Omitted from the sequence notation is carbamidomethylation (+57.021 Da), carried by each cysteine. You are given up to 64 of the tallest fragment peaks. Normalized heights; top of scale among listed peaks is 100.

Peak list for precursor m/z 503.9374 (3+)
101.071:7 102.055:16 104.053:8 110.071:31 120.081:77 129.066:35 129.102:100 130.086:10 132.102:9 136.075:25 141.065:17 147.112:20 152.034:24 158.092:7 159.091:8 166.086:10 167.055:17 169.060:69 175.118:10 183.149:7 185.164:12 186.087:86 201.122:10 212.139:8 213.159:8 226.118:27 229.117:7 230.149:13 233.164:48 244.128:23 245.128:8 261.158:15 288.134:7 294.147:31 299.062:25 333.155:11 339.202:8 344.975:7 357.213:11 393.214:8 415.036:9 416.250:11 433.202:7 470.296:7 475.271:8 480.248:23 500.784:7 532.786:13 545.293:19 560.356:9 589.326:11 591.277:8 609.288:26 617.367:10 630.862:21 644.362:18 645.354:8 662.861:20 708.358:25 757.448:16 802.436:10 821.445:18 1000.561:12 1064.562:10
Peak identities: [(101.071, "Q immonium"), (102.055, "E immonium"), (104.053, "M immonium"), (120.081, "F immonium"), (129.102, "y1-H2O"), (130.086, "y1-NH3"), (147.112, "y1"), (158.092, "a2"), (169.060, "b2-NH3"), (185.164, "internal LV-CO"), (186.087, "b2"), (201.122, "internal ID-CO"), (213.159, "internal LV"), (229.117, "internal ID"), (230.149, "y2-CH4SO"), (233.164, "internal FI-CO"), (244.128, "internal DK"), (261.158, "internal FI"), (294.147, "y2"), (333.155, "b3"), (357.213, "internal IDK"), (393.214, "y3"), (416.250, "y4-CH4SO"), (470.296, "internal IDKL"), (475.271, "y8^2+"), (480.248, "y4"), (500.784, "y9-CH4SO^2+"), (532.786, "y9^2+"), (545.293, "y5-CH4SO"), (589.326, "y10^2+"), (591.277, "y5-H2O"), (609.288, "y5"), (630.862, "y11-CH4SO^2+"), (644.362, "y6-CH4SO"), (662.861, "y11^2+"), (708.358, "y6"), (757.448, "y7-CH4SO"), (802.436, "b7"), (821.445, "y7"), (1000.561, "y9-CH4SO"), (1064.562, "y9")]
Candidates: {"GQFIDKLVESVM(ox)K": 0.99}
Mods: oxidation on M12; Molecular formula: C67H112N16O21S; Monoisotopic mass: 1508.7909 Da; Precursor error: -0.3 ppm; Matched intensity: 73%; Cleavages seen: 11 of 12; From protein: A-kinase anchor protein 4 (AKAP4, Q5JQC9); Residues: 694-706; Order not fixed by the main ion series: G1-Q2

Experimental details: Species: Homo sapiens. Conditions of this sample: material: ejaculated spermatozoa. Fragmentation = HCD.